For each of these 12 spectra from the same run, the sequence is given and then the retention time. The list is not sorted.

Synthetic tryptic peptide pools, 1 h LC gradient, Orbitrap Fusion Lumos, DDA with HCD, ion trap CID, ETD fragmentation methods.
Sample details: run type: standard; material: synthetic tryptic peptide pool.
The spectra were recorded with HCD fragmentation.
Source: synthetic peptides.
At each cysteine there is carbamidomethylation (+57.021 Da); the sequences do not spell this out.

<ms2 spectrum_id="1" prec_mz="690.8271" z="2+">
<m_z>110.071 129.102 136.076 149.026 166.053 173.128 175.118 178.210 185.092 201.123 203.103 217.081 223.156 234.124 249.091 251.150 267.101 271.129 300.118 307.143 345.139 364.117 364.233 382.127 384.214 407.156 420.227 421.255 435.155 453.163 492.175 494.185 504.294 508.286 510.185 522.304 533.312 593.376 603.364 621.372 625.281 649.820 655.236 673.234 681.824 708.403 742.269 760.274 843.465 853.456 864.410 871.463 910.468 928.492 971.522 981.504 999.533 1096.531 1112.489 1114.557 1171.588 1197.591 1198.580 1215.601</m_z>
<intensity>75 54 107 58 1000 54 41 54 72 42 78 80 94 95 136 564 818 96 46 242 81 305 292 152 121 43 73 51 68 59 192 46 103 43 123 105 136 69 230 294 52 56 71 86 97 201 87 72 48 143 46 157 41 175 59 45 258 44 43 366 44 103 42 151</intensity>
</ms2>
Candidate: LHLGTVSYGADTM[Oxidation] (99%)
Labelled peaks: 110.071: immonium H, 136.076: immonium Y, 166.053: y1, 173.128: internal-TV-CO, 201.123: internal-TV, 203.103: y2-CH4SO, 217.081: internal-DT, 223.156: a2, 249.091: y2-H2O, 251.150: b2, 267.101: y2, 345.139: internal-GADT, 364.117: y3-H2O, 364.233: b3, 382.127: y3, 407.156: internal-YGAD, 421.255: b4, 435.155: y4-H2O, 453.163: y4, 492.175: y5-H2O, 504.294: b5-H2O, 510.185: y5, 522.304: b5, 593.376: a6, 603.364: b6-H2O, 621.372: b6, 625.281: y12-H2O++, 655.236: y6-H2O, 681.824: precursor-H2O++, 708.403: b7, 742.269: y7-H2O, 760.274: y7, 843.465: a8, 853.456: b8-H2O, 871.463: b8, 910.468: b9-H2O, 928.492: b9, 971.522: a10, 981.504: b10-H2O, 999.533: b10, 1096.531: b11-H2O, 1112.489: y11-H2O, 1114.557: b11, 1197.591: b12-H2O, 1198.580: b12-H2O isotope, 1215.601: b12
RT: 32.7 min

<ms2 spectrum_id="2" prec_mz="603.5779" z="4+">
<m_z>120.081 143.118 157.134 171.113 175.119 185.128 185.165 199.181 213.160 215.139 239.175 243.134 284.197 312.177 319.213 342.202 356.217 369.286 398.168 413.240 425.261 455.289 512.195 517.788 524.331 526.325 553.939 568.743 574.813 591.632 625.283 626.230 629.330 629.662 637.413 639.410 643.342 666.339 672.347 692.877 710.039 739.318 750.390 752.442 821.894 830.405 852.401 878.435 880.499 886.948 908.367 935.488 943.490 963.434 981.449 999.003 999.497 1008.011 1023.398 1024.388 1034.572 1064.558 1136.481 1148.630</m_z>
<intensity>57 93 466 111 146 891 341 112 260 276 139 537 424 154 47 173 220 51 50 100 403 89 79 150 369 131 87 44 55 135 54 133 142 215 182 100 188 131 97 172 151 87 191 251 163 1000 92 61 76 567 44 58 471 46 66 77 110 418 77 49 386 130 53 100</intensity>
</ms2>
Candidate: IAVLELICDVHNPGQDLVIHR (99%)
Labelled peaks: 143.118: internal-AV-CO, 157.134: a2, 171.113: internal-AV, 175.119: y1, 185.128: b2, 185.165: internal-VL-CO, 213.160: internal-VL, 215.139: internal-LE-CO, 243.134: internal-LE, 284.197: b3, 312.177: y2, 319.213: y5++, 342.202: internal-VLE, 356.217: internal-LEL, 398.168: internal-PGQD, 413.240: internal-AVLE, 425.261: y3, 455.289: internal-VLEL, 512.195: internal-CDVH, 517.788: y9++, 524.331: y4, 526.325: b5, 553.939: y14+++, 574.813: y10++, 591.632: y15+++, 629.330: y16+++, 629.662: y16+++ isotope, 637.413: y5, 639.410: b6, 643.342: y11++, 672.347: y17+++, 692.877: y12++, 710.039: y18+++, 750.390: y13++, 752.442: y6, 878.435: y15-NH3++, 880.499: y7, 886.948: y15++, 935.488: b17-H2O++, 943.490: y16++, 999.003: y17-H2O++, 999.497: y17-NH3++, 1008.011: y17++, 1034.572: y9, 1064.558: y18++
RT: 49.6 min

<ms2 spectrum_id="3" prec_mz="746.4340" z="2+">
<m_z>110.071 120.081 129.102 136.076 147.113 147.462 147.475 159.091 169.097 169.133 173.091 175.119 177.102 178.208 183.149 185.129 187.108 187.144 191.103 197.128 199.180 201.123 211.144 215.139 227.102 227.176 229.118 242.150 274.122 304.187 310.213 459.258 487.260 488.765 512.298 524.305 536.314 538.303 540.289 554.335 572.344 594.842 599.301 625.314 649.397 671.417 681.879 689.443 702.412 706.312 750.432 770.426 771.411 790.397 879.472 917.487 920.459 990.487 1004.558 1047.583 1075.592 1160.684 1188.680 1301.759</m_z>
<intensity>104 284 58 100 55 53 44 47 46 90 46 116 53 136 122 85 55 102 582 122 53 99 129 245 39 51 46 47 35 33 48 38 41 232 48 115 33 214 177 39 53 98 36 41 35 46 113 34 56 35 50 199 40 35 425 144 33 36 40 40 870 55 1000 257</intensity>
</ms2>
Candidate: ALAFHPIEPVLITA (99%)
Labelled peaks: 110.071: immonium H, 120.081: immonium F, 169.133: internal-PV-CO, 173.091: y2-H2O, 183.149: internal-PI-CO, 185.129: b2, 187.144: internal-IT-CO, 191.103: y2, 197.128: internal-PV, 199.180: internal-LI-CO, 211.144: internal-PI, 215.139: internal-IT, 227.102: internal-EP, 227.176: internal-LI, 304.187: y3, 310.213: internal-PVL, 488.765: b9++, 512.298: a5, 536.314: y10-H2O++, 538.303: b10++, 540.289: b5, 594.842: b11++, 649.397: internal-PIEPVL, 750.432: b7, 879.472: b8, 1075.592: b10, 1160.684: a11, 1188.680: b11, 1301.759: b12
RT: 51.7 min

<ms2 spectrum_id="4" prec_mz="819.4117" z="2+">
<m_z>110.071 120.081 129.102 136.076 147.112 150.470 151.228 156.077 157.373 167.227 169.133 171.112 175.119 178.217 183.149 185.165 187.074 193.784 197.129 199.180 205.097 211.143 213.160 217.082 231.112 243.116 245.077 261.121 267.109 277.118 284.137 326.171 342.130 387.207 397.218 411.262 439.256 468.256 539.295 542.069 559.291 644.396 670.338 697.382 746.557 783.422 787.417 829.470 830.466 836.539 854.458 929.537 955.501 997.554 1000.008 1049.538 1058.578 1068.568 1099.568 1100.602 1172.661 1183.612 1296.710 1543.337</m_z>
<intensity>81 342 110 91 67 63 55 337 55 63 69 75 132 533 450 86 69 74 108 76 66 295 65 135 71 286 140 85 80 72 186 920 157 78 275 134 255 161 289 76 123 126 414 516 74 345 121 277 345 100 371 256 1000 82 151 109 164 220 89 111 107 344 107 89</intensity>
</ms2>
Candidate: DEPLDITALMAAIQH (99%)
Labelled peaks: 110.071: immonium H, 156.077: y1, 183.149: internal-PL-CO, 211.143: internal-PL, 217.082: a2, 245.077: b2, 267.109: y2-NH3, 284.137: y2, 326.171: internal-PLD, 342.130: b3, 387.207: internal-ALMA, 397.218: y3, 439.256: internal-PLDI, 468.256: y4, 539.295: y5, 670.338: y6, 697.382: y13++, 783.422: y7, 854.458: y8, 955.501: y9, 1068.568: y10, 1183.612: y11, 1296.710: y12
RT: 59.6 min

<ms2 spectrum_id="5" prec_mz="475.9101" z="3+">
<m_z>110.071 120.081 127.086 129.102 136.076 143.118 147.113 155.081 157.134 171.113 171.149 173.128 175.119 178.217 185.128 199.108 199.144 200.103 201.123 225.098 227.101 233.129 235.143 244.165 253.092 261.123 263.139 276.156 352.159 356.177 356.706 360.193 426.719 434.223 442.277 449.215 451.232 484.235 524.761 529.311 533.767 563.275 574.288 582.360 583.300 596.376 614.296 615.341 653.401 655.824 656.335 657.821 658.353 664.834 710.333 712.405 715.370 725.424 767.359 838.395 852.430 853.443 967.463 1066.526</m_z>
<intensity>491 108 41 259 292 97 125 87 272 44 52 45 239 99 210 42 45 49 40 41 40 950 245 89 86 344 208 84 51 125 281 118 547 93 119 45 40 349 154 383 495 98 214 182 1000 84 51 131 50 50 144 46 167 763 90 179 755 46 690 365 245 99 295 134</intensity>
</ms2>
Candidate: PYVVDHGESGPLR (99%)
Labelled peaks: 110.071: immonium H, 127.086: internal-GP-CO, 136.076: immonium Y, 155.081: internal-GP, 171.149: internal-VV-CO, 175.119: y1, 199.144: internal-VV, 225.098: internal-DH-CO, 233.129: a2, 235.143: internal-YV-CO, 253.092: internal-DH, 261.123: b2, 263.139: internal-YV, 352.159: internal-VDH, 356.177: b6++, 360.193: b3, 426.719: y8++, 442.277: y4, 449.215: b8++, 451.232: internal-VVDH, 484.235: y9++, 524.761: y10-H2O++, 529.311: y5, 533.767: y10++, 574.288: b5, 583.300: y11++, 655.824: y12-H2O++, 658.353: y6, 664.834: y12++, 715.370: y7, 852.430: y8, 853.443: y8 isotope, 967.463: y9, 1066.526: y10
RT: 24.4 min

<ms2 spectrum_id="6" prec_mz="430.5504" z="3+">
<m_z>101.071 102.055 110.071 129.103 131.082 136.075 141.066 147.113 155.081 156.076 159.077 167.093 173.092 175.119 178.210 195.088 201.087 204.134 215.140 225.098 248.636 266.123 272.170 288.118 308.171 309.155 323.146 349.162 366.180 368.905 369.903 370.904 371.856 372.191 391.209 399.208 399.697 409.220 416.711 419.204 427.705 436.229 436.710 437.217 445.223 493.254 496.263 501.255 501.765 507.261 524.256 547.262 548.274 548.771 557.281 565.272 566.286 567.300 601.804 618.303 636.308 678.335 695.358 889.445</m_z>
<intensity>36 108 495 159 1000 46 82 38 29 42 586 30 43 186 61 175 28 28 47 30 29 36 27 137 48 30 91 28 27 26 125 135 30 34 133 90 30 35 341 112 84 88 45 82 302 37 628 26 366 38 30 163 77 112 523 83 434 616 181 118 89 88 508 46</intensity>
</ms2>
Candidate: SAELGHQAPSHR (99%)
Labelled peaks: 101.071: immonium Q, 102.055: immonium E, 110.071: immonium H, 131.082: a2, 141.066: b2-H2O, 159.077: b2, 167.093: internal-GH-CO, 173.092: internal-AE-CO, 175.119: y1, 195.088: internal-GH, 201.087: internal-AE, 225.098: internal-SH, 248.636: y4++, 266.123: internal-HQ, 288.118: b3, 308.171: internal-LGH, 323.146: internal-GHQ, 399.208: y3, 416.711: y7++, 436.229: internal-LGHQ, 436.710: y8-NH3++, 437.217: b9-H2O++, 445.223: y8++, 493.254: y9-NH3++, 496.263: y4, 501.765: y9++, 557.281: y10-H2O++, 566.286: y10++, 567.300: y5, 601.804: y11++, 678.335: y6-NH3, 695.358: y6, 889.445: y8
RT: 11.0 min

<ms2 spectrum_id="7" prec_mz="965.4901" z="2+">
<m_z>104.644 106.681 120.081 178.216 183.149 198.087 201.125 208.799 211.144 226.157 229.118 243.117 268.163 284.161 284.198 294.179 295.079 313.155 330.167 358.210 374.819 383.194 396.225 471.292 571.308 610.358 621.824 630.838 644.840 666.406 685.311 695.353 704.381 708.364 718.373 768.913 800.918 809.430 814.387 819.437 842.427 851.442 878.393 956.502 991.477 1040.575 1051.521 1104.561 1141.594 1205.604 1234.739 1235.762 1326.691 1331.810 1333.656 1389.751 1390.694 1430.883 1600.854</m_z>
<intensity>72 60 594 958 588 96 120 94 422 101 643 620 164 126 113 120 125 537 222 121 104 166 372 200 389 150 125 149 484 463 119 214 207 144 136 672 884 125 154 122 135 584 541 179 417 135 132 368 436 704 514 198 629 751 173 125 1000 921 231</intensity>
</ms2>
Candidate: LDTPLGQTLIRM[Oxidation]DFFF (99%)
Labelled peaks: 120.081: immonium F, 201.125: a2, 229.118: b2, 268.163: internal-PLG, 313.155: y2, 330.167: b3, 396.225: internal-PLGQ, 610.358: internal-PLGQTL, 708.364: b7-NH3, 768.913: y13-CH4SO++, 800.918: y13++, 809.430: b14++, 814.387: y6-CH4SO, 819.437: y14-CH4SO++, 842.427: y14-H2O++, 851.442: y14++, 878.393: y6, 956.502: precursor-H2O++, 991.477: y7, 1040.575: y8-CH4SO, 1104.561: y8, 1205.604: y9, 1326.691: y11-CH4SO, 1333.656: y10, 1390.694: y11, 1600.854: y13
RT: 59.2 min

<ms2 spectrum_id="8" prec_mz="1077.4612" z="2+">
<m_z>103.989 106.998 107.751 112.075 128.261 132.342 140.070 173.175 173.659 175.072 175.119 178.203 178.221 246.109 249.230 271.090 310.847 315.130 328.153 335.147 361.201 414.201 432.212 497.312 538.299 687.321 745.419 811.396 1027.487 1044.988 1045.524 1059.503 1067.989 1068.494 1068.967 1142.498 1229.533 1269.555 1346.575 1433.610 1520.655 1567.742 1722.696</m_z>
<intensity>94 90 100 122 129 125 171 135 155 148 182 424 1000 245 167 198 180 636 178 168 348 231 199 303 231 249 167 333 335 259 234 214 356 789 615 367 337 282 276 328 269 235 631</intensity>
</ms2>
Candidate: SASVSDSSGFSDSESADSLYR (90%); SASSVDSSGFSDSESADSLYR (10%)
These differ by one swap of neighbours.
Labelled peaks, taking the likeliest candidate: 175.072: internal-SS, 175.119: y1, 246.109: b3, 414.201: b5-H2O, 432.212: b5, 538.299: y4, 811.396: y7, 1142.498: y10, 1229.533: y11, 1433.610: y13, 1520.655: y14, 1722.696: y16
RT: 32.6 min

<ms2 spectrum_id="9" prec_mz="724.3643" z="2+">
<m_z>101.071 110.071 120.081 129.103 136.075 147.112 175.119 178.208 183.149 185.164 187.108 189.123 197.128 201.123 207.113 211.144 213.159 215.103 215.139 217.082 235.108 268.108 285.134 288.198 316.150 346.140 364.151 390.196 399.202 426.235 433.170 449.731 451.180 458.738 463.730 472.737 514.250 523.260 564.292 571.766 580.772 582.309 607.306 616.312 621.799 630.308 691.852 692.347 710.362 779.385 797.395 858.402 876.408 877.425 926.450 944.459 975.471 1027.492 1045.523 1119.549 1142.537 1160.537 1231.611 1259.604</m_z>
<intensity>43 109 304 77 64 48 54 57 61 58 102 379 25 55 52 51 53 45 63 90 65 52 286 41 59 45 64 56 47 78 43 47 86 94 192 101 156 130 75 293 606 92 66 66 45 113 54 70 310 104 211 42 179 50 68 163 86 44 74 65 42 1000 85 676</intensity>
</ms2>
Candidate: FHPSIQSFTDVIG (99%)
Labelled peaks: 101.071: immonium Q, 110.071: immonium H, 120.081: immonium F, 185.164: internal-VI-CO, 187.108: internal-DV-CO, 189.123: y2, 201.123: internal-SI, 207.113: internal-SF-CO, 213.159: internal-VI, 215.103: internal-DV, 217.082: internal-TD, 235.108: internal-SF, 285.134: b2, 316.150: internal-TDV, 346.140: internal-FTD-H2O, 364.151: internal-FTD, 390.196: b7-H2O++, 399.202: b7++, 426.235: internal-PSIQ, 451.180: internal-SFTD, 463.730: b8-H2O++, 472.737: b8++, 514.250: b9-H2O++, 523.260: b9++, 564.292: b5-H2O, 571.766: b10-H2O++, 580.772: b10++, 582.309: b5, 621.799: b11-NH3++, 630.308: b11++, 692.347: b6-H2O, 710.362: b6, 779.385: b7-H2O, 797.395: b7, 926.450: b8-H2O, 944.459: b8, 1027.492: b9-H2O, 1045.523: b9, 1142.537: b10-H2O, 1160.537: b10, 1231.611: a11, 1259.604: b11
RT: 46.3 min

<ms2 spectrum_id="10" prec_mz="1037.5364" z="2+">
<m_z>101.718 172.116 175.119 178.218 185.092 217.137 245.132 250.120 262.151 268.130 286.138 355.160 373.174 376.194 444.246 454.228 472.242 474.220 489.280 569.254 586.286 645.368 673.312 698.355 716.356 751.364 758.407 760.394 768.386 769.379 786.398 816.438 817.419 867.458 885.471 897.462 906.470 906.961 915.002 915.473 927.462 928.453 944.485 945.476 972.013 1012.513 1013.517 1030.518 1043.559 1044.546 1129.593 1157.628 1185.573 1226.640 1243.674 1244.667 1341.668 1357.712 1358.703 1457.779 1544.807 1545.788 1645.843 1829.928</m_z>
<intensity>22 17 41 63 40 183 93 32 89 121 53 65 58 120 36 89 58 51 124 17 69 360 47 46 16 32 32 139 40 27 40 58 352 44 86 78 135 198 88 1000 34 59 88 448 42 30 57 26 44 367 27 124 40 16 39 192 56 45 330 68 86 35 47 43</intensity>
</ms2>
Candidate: MLPSTSVNSLVQGN[Deamidated]GVLNSR (99%)
Labelled peaks: 175.119: y1, 185.092: internal-PS, 217.137: a2, 245.132: b2, 262.151: y2, 268.130: internal-PST-H2O, 286.138: internal-PST, 373.174: internal-PSTS, 376.194: y3, 472.242: internal-PSTSV, 489.280: y4, 586.286: internal-PSTSVN, 645.368: y6, 698.355: b7-H2O, 760.394: y7, 817.419: y8, 906.470: y18-H2O++, 906.961: y18-NH3++, 915.473: y18++, 927.462: y9-H2O, 928.453: y9-NH3, 945.476: y9, 972.013: y19++, 1012.513: b10-H2O, 1030.518: b10, 1044.546: y10, 1129.593: b11, 1157.628: y11, 1226.640: y12-H2O, 1244.667: y12, 1341.668: y13-NH3, 1358.703: y13, 1457.779: y14, 1544.807: y15, 1545.788: y15 isotope, 1645.843: y16, 1829.928: y18
RT: 42.0 min

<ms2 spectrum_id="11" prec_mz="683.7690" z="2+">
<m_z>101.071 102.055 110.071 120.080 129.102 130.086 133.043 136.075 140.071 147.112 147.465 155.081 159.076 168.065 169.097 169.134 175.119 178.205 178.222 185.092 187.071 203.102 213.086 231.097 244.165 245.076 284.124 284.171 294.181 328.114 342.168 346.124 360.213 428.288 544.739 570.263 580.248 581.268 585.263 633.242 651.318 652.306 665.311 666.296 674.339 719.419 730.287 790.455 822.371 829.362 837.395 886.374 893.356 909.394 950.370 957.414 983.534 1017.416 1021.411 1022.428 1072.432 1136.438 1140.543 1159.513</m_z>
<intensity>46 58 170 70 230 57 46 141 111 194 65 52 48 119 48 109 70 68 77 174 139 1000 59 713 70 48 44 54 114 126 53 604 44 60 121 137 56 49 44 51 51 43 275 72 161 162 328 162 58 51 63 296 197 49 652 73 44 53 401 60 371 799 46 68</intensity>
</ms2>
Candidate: TEDAGYCM[Oxidation]EFK (99%)
Labelled peaks: 102.055: immonium E, 120.080: immonium F, 129.102: y1-H2O, 130.086: y1-NH3, 133.043: immonium C(cam), 136.075: immonium Y, 147.112: y1, 159.076: internal-DA-CO, 187.071: internal-DA, 203.102: a2, 213.086: b2-H2O, 231.097: b2, 245.076: internal-ED, 294.181: y2, 328.114: b3-H2O, 346.124: b3, 570.263: y4, 633.242: y10++, 666.296: y5-CH4SO, 730.287: y5, 829.362: y6-CH4SO, 886.374: y7-CH4SO, 893.356: y6, 950.370: y7, 957.414: y8-CH4SO, 1021.411: y8, 1022.428: y8 isotope, 1072.432: y9-CH4SO, 1136.438: y9
RT: 24.6 min

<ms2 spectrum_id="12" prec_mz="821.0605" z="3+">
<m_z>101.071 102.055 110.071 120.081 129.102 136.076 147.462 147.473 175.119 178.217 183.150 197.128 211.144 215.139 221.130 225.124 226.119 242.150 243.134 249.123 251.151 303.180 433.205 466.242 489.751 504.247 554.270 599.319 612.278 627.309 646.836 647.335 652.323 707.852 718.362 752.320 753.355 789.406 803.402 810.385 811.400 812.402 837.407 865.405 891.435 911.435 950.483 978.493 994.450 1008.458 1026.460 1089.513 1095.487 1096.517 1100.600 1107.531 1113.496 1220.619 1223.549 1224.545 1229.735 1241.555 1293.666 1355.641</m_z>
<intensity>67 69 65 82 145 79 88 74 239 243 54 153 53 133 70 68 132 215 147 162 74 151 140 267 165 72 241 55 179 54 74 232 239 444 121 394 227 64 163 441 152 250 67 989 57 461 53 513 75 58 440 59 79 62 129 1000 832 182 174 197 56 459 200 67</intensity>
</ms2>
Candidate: IHQEDELIEIQSDTGTWYQR (99%)
Labelled peaks: 101.071: immonium Q, 102.055: immonium E, 110.071: immonium H, 136.076: immonium Y, 175.119: y1, 215.139: internal-EL-CO, 225.124: internal-EL-H2O, 242.150: internal-IQ, 243.134: internal-EL, 251.151: b2, 303.180: y2, 433.205: b7++, 466.242: y3, 489.751: b8++, 554.270: b9++, 612.278: y10-H2O++, 652.323: y4, 718.362: b12++, 752.320: b6, 753.355: y5, 810.385: y6, 811.400: y6 isotope, 837.407: a7, 865.405: b7, 911.435: y7, 950.483: a8, 978.493: b8, 1008.458: y8-H2O, 1026.460: y8, 1089.513: b9-H2O, 1095.487: y9-H2O, 1107.531: b9, 1113.496: y9, 1220.619: b10, 1223.549: y10-H2O, 1224.545: y10-NH3, 1241.555: y10
RT: 40.2 min